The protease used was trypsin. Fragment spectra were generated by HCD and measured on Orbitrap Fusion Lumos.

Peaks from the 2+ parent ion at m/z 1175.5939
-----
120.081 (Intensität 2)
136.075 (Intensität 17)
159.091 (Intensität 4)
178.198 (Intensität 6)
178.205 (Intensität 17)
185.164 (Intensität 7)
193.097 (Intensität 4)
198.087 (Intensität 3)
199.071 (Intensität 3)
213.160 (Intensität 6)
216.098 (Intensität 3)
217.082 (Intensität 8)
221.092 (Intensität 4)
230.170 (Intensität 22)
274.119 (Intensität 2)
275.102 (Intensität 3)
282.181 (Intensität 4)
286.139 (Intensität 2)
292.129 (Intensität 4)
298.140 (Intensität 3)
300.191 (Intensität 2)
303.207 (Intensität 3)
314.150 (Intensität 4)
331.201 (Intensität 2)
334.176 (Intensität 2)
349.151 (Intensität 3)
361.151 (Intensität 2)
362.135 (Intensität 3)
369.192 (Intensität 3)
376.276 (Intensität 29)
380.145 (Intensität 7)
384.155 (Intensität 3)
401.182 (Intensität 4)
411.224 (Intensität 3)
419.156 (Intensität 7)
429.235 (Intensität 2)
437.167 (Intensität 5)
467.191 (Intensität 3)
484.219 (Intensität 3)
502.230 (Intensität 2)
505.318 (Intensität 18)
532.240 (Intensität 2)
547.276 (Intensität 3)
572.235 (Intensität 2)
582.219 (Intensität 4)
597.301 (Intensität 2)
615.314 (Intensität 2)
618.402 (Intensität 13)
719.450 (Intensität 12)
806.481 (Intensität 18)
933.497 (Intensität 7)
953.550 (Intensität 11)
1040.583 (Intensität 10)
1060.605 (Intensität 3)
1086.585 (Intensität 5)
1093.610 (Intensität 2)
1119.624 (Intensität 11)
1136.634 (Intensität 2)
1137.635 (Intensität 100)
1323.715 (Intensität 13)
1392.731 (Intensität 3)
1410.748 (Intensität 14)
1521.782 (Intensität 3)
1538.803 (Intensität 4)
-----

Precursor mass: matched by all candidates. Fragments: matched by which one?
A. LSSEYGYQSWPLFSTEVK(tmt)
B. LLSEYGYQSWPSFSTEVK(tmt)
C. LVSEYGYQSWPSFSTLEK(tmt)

Final answer: C, LVSEYGYQSWPSFSTLEK(tmt). Matched b and y fragment ions: 1 for A, 1 for B and 14 for C.

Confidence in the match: 99%
Identified fragments: 376.276 y(1); 505.318 y(2); 618.402 y(3); 719.450 y(4); 806.481 y(5); 953.550 y(6); 1040.583 y(7); 1137.635 y(8); 1323.715 y(9); 1410.748 y(10); 1538.803 y(11); 213.160 b(2); 300.191 b(3); 429.235 b(4); 1119.624 y(8)-H2O; 1392.731 y(10)-H2O; 1521.782 y(11)-NH3; 282.181 b(3)-H2O; 411.224 b(4)-H2O; 185.164 a(2); 193.097 YG-CO internal; 198.087 QS-H2O internal; 199.071 SE-H2O internal; 216.098 QS internal; 217.082 SE internal; 221.092 YG internal; 274.119 SW internal; 292.129 YQ internal; 349.151 GYQ internal; 362.135 SEY-H2O internal; 380.145 SEY internal; 384.155 YGY internal; 437.167 SEYG internal; 120.081 Imm-F; 136.075 Imm-Y; 159.091 Imm-W; 230.170 whole tag